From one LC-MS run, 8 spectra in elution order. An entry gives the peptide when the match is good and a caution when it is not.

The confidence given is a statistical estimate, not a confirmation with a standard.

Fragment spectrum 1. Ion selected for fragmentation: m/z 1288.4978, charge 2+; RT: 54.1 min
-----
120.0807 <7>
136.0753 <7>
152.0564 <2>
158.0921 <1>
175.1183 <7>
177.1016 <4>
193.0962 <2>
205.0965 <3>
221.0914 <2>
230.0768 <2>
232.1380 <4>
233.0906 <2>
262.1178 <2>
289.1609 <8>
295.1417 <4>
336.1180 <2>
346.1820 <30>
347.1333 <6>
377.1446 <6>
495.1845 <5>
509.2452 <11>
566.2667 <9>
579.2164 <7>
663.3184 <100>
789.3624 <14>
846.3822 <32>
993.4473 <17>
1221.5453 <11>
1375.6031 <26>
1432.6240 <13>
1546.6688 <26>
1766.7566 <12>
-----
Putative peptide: unidentified

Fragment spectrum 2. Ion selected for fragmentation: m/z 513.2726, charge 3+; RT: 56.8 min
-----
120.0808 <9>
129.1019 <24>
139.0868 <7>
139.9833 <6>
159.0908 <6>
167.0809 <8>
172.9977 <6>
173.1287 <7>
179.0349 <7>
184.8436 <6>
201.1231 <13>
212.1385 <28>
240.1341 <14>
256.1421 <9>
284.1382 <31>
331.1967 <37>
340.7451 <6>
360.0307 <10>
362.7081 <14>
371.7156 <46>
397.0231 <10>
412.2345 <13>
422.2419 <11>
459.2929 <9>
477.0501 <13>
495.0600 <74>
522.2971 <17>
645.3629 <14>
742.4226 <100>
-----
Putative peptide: TS[+79.9663]IISLTPWKPSK
Est. probability: 0.55
Other contenders: T[+79.9663]SIISLTPWKPSK, 0.40
Interpreted peaks under the best match:
-----
120.0808 <9> = ?
129.1019 <24> = y1-H2O
139.0868 <7> = ?
139.9833 <6> = ?
159.0908 <6> = Imm-W
167.0809 <8> = ?
172.9977 <6> = ?
173.1287 <7> = internal-IS-CO
179.0349 <7> = ?
184.8436 <6> = ?
201.1231 <13> = internal-IS
212.1385 <28> = ?
240.1341 <14> = ?
256.1421 <9> = internal-PW-CO
284.1382 <31> = internal-PW
331.1967 <37> = y3
340.7451 <6> = ?
360.0307 <10> = ?
362.7081 <14> = y6-H2O^2
371.7156 <46> = y6^2
397.0231 <10> = ?
412.2345 <13> = internal-PWK
422.2419 <11> = y7^2
459.2929 <9> = y4
477.0501 <13> = ?
495.0600 <74> = ?
522.2971 <17> = y9^2
645.3629 <14> = ?
742.4226 <100> = y6
-----

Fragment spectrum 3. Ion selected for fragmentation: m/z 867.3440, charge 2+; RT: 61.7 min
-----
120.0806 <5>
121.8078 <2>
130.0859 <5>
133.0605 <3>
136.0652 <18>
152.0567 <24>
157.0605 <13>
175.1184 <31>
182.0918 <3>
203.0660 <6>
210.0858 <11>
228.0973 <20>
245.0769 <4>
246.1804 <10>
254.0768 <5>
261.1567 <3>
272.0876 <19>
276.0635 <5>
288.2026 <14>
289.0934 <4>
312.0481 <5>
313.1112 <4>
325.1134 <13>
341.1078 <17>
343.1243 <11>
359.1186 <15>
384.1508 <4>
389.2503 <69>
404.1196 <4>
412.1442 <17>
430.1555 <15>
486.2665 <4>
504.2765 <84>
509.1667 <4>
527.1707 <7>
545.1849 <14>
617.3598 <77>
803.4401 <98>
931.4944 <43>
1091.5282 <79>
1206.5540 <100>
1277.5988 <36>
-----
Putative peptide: SDS[+79.9663]SADC[+57.0215]QWLDTLR
Est. probability: 0.60
Other contenders: SDSS[+79.9663]ADC[+57.0215]QWLDTLR, 0.35
Interpreted peaks under the best match:
-----
120.0806 <5> = ?
121.8078 <2> = ?
130.0859 <5> = ?
133.0605 <3> = ?
136.0652 <18> = ?
152.0567 <24> = ?
157.0605 <13> = ?
175.1184 <31> = y1
182.0918 <3> = ?
203.0660 <6> = b2
210.0858 <11> = ?
228.0973 <20> = ?
245.0769 <4> = ?
246.1804 <10> = ?
254.0768 <5> = ?
261.1567 <3> = ?
272.0876 <19> = b3-H3PO4
276.0635 <5> = internal-DC[+57.0215]
288.2026 <14> = y2
289.0934 <4> = internal-C[+57.0215]Q
312.0481 <5> = ?
313.1112 <4> = ?
325.1134 <13> = ?
341.1078 <17> = ?
343.1243 <11> = ?
359.1186 <15> = b4-H3PO4
384.1508 <4> = ?
389.2503 <69> = y3
404.1196 <4> = internal-DC[+57.0215]Q
412.1442 <17> = ?
430.1555 <15> = b5-H3PO4
486.2665 <4> = y4-H2O
504.2765 <84> = y4
509.1667 <4> = ?
527.1707 <7> = ?
545.1849 <14> = b6-H3PO4
617.3598 <77> = y5
803.4401 <98> = y6
931.4944 <43> = y7
1091.5282 <79> = y8
1206.5540 <100> = y9
1277.5988 <36> = y10
-----

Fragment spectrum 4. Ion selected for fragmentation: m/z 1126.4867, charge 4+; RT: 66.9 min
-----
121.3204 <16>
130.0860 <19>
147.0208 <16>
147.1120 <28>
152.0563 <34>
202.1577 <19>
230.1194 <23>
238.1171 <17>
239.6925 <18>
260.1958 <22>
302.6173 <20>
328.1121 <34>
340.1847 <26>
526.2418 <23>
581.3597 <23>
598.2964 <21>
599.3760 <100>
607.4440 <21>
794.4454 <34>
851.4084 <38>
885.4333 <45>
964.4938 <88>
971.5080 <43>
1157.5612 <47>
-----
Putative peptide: VPEPEALDLPDDLNLDS[+79.9663]EDKNGGEDTDNEEGEEENPLEIK
Est. probability: 0.40
Other contenders: VPEPEALDLPDDLNLDSEDKNGGEDT[+79.9663]DNEEGEEENPLEIK, 0.20
Interpreted peaks under the best match:
-----
121.3204 <16> = ?
130.0860 <19> = y1-NH3
147.0208 <16> = ?
147.1120 <28> = y1
152.0563 <34> = ?
202.1577 <19> = ?
230.1194 <23> = ?
238.1171 <17> = ?
239.6925 <18> = ?
260.1958 <22> = y2
302.6173 <20> = ?
328.1121 <34> = internal-PDD
340.1847 <26> = internal-PLE
526.2418 <23> = ?
581.3597 <23> = y5-H2O
598.2964 <21> = ?
599.3760 <100> = y5
607.4440 <21> = ?
794.4454 <34> = ?
851.4084 <38> = b8
885.4333 <45> = ?
964.4938 <88> = b9
971.5080 <43> = y8
1157.5612 <47> = y10
-----

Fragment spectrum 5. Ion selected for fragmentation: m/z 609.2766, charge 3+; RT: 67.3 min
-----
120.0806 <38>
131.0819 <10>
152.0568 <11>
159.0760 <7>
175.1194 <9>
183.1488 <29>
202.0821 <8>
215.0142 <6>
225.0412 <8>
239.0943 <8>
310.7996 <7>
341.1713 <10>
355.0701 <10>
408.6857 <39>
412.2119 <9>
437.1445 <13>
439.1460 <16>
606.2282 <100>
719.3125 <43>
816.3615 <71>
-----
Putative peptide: SAFSNLFGGEPLSY[+79.9663]TR
Est. probability: 0.90
Other contenders: -
Residues the ladder does not order: S1-A2, F3-E10, S13-T15
Interpreted peaks:
-----
120.0806 <38> = Imm-F
131.0819 <10> = a2
152.0568 <11> = ?
159.0760 <7> = b2
175.1194 <9> = y1
183.1488 <29> = ?
202.0821 <8> = internal-SN
215.0142 <6> = ?
225.0412 <8> = ?
239.0943 <8> = ?
310.7996 <7> = ?
341.1713 <10> = ?
355.0701 <10> = ?
408.6857 <39> = y6^2
412.2119 <9> = ?
437.1445 <13> = ?
439.1460 <16> = ?
606.2282 <100> = y4
719.3125 <43> = y5
816.3615 <71> = y6
-----

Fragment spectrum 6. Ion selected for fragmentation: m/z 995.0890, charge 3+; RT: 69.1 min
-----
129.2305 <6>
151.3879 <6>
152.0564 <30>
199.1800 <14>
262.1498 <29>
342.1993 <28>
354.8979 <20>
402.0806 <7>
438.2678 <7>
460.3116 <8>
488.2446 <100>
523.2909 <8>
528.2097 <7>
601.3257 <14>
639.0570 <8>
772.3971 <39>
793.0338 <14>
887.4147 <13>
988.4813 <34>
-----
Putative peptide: LLDLSDSTSVAS[+79.9663]FPS[+79.9663]ADETDGNLPESR
Est. probability: 0.10
Other contenders: LLDLSDS[+79.9663]TSVAS[+79.9663]FPSADETDGNLPESR, 0.10; LLDLSDSTS[+79.9663]VAS[+79.9663]FPSADETDGNLPESR, 0.10; LLDLSDS[+79.9663]TSVASFPS[+79.9663]ADETDGNLPESR, 0.10
Interpreted peaks under the best match:
-----
129.2305 <6> = ?
151.3879 <6> = ?
152.0564 <30> = ?
199.1800 <14> = a2
262.1498 <29> = y2
342.1993 <28> = b3
354.8979 <20> = ?
402.0806 <7> = ?
438.2678 <7> = ?
460.3116 <8> = ?
488.2446 <100> = y4
523.2909 <8> = ?
528.2097 <7> = ?
601.3257 <14> = y5
639.0570 <8> = ?
772.3971 <39> = y7
793.0338 <14> = ?
887.4147 <13> = y8
988.4813 <34> = y9
-----

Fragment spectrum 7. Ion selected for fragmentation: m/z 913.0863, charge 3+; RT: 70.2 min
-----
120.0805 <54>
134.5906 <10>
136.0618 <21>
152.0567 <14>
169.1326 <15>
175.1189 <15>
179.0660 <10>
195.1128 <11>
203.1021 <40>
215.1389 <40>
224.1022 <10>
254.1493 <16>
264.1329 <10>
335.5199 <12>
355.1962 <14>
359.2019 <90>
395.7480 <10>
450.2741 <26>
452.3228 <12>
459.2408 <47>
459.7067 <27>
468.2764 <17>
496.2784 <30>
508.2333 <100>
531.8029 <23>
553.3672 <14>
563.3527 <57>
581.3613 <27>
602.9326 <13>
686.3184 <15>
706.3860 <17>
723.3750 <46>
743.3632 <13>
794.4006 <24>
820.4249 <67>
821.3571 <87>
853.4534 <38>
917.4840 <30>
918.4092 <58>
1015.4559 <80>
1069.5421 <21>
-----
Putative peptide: TPGVLLPGAGGAAGFGMTS[+79.9663]PPPPTS[+79.9663]PSR
Est. probability: 0.45
Other contenders: TPGVLLPGAGGAAGFGMT[+79.9663]SPPPPTS[+79.9663]PSR, 0.30; TPGVLLPGAGGAAGFGMTS[+79.9663]PPPPT[+79.9663]SPSR, 0.05
Interpreted peaks under the best match:
-----
120.0805 <54> = Imm-F
134.5906 <10> = ?
136.0618 <21> = ?
152.0567 <14> = ?
169.1326 <15> = ?
175.1189 <15> = y1
179.0660 <10> = ?
195.1128 <11> = internal-PP
203.1021 <40> = ?
215.1389 <40> = ?
224.1022 <10> = ?
254.1493 <16> = internal-PGV
264.1329 <10> = ?
335.5199 <12> = ?
355.1962 <14> = b4
359.2019 <90> = y3
395.7480 <10> = ?
450.2741 <26> = b5-H2O
452.3228 <12> = ?
459.2408 <47> = y9-H3PO4^2
459.7067 <27> = y8^2
468.2764 <17> = b5
496.2784 <30> = ?
508.2333 <100> = y9^2
531.8029 <23> = ?
553.3672 <14> = a6
563.3527 <57> = b6-H2O
581.3613 <27> = b6
602.9326 <13> = ?
686.3184 <15> = ?
706.3860 <17> = ?
723.3750 <46> = y7-H3PO4
743.3632 <13> = ?
794.4006 <24> = ?
820.4249 <67> = y8-H3PO4
821.3571 <87> = y7
853.4534 <38> = ?
917.4840 <30> = y9-H3PO4
918.4092 <58> = y8
1015.4559 <80> = y9
1069.5421 <21> = ?
-----

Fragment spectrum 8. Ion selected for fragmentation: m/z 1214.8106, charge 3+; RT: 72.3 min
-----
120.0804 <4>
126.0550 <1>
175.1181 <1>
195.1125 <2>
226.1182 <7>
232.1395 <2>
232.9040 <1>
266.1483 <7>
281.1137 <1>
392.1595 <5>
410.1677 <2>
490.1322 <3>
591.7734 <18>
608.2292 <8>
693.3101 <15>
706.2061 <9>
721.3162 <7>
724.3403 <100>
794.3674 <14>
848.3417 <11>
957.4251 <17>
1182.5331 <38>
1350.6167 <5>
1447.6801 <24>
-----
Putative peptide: [-17.0265]-QAS[+79.9663]TGSELC[+57.0215]SPS[+79.9663]PGSGSFGEEPPAPQYTGPFC[+57.0215]GR
Est. probability: 0.20
Other contenders: [-17.0265]-QAS[+79.9663]TGSELC[+57.0215]S[+79.9663]PSPGSGSFGEEPPAPQYTGPFC[+57.0215]GR, 0.20; [-17.0265]-QAS[+79.9663]TGS[+79.9663]ELC[+57.0215]SPSPGSGSFGEEPPAPQYTGPFC[+57.0215]GR, 0.10; [-17.0265]-QAST[+79.9663]GSELC[+57.0215]SPS[+79.9663]PGSGSFGEEPPAPQYTGPFC[+57.0215]GR, 0.05
Interpreted peaks under the best match:
-----
120.0804 <4> = Imm-F
126.0550 <1> = ?
175.1181 <1> = y1
195.1125 <2> = internal-PP
226.1182 <7> = internal-PQ
232.1395 <2> = y2
232.9040 <1> = ?
266.1483 <7> = internal-PPA
281.1137 <1> = ?
392.1595 <5> = ?
410.1677 <2> = b5-H3PO4
490.1322 <3> = b5-H2O
591.7734 <18> = y10^2
608.2292 <8> = ?
693.3101 <15> = y6
706.2061 <9> = b7-H2O
721.3162 <7> = ?
724.3403 <100> = y13^2
794.3674 <14> = y7
848.3417 <11> = ?
957.4251 <17> = y8
1182.5331 <38> = y10
1350.6167 <5> = y12
1447.6801 <24> = y13
-----

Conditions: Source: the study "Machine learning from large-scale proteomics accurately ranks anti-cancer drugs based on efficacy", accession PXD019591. The sample derives from Homo sapiens. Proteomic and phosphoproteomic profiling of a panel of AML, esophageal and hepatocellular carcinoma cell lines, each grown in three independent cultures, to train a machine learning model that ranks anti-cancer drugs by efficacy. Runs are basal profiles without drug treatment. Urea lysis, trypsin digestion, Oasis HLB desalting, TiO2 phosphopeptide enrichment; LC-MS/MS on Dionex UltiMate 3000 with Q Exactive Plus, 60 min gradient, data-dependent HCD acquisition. Experimental condition: material: cancer cell line. Protein cleavage by trypsin. Spectra from Q Exactive Plus.